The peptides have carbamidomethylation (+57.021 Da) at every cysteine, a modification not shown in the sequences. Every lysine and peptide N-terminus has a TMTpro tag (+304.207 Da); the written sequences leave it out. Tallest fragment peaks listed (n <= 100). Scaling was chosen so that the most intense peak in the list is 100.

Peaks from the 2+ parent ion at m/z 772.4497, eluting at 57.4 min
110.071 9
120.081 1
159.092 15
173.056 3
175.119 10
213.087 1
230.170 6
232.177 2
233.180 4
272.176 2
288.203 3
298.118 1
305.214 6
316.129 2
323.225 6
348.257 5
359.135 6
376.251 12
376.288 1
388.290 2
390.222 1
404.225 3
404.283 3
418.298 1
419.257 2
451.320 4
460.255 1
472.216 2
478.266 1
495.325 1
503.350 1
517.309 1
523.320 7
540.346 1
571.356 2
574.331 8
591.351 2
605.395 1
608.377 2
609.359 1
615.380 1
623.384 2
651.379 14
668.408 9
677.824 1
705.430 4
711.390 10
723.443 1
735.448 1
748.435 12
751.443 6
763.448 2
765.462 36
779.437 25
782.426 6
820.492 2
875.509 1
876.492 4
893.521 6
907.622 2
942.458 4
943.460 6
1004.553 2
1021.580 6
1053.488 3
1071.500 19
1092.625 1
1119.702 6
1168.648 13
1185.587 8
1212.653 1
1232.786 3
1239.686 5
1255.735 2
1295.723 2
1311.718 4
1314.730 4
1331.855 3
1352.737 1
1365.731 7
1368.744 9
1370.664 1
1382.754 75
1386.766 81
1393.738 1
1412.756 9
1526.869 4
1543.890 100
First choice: AFQQPPPSVLR
Certainty: 99%
Not ruled out: n/a
Molecular formula: C65[13C]7H115N17[15N]2O18
Share of listed intensity explained: 43%
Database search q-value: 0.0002
Species: Rattus norvegicus
Observed mass: 1542.885 Da
Order not shown by the fragments: P7-V9
Explained peaks:
mz,ion
120.081,F immonium
175.119,y1+
288.203,y2+
305.214,tag ion
348.257,a1+
376.251,b1+
478.266,int PPPSV
495.325,a2+
523.320,b2+
571.356,y5+
591.351,int PPPSVL
623.384,a3+
651.379,b3+
668.408,y6+
748.435,y7-NH3+
751.443,a4+
763.448,prec-H2O++
765.462,y7+
779.437,b4+
875.509,y8-H2O+
876.492,b5+
893.521,y8+
1004.553,y9-NH3+
1021.580,y9+
1168.648,y10+
1543.890,prec+

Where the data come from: The sample derives from Rattus norvegicus. Recorded for this sample: material: hippocampus; time: aged (70 weeks old at start); tmt mix: ethanol gavage and water gavage rats; fraction: 8. The protease here was trypsin. Instrument used: Q Exactive HF.